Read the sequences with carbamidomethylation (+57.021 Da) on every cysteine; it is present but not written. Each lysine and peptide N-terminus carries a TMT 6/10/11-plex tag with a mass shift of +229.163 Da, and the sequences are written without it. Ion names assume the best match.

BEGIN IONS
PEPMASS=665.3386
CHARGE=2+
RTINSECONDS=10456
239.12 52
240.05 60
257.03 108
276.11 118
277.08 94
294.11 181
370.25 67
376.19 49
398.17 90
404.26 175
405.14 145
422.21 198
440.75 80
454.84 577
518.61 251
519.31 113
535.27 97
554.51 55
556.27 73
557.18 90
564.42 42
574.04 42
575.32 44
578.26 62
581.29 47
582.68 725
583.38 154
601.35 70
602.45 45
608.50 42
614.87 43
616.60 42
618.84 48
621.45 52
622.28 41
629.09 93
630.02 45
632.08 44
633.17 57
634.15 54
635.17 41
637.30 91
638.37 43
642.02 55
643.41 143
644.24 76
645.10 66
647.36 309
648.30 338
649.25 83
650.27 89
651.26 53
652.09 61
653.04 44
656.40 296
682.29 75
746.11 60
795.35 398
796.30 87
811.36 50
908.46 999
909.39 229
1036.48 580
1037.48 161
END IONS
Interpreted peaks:
294.11	y2 +QF
422.21	y3 +Q
535.27	y4 +I
682.29	y5 +F
811.36	y6 +E
519.31	b3 +M(+15.99)AA
648.30	b4 +E
795.35	b5 +F
908.46	b6 +I
1036.48	b7 +Q
276.11	y2-H2O
404.26	y3-H2O
656.40	parent-H2O++
649.25	b4 isotope
796.30	b5 isotope
909.39	b6 isotope
1037.48	b7 isotope
Suggested sequence: M(+15.99)AAEFIQQF (0.99)
Modified residues: oxidation on M1 | Formula: C58[13C]4H93N12[15N]O17S | Error: -0.8 ppm | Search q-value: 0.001 | Source protein: Vesicle-fusing ATPase (Nsf, P46460) | Species: Mus musculus | Measured neutral mass: 1328.663 Da | Termini: one end was not made by the enzyme

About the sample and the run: The sample originates from Mus musculus. Digestion was done with trypsin. Acquired on Orbitrap Fusion Lumos with CID. Expect fragment mass errors of up to 0.5 m/z.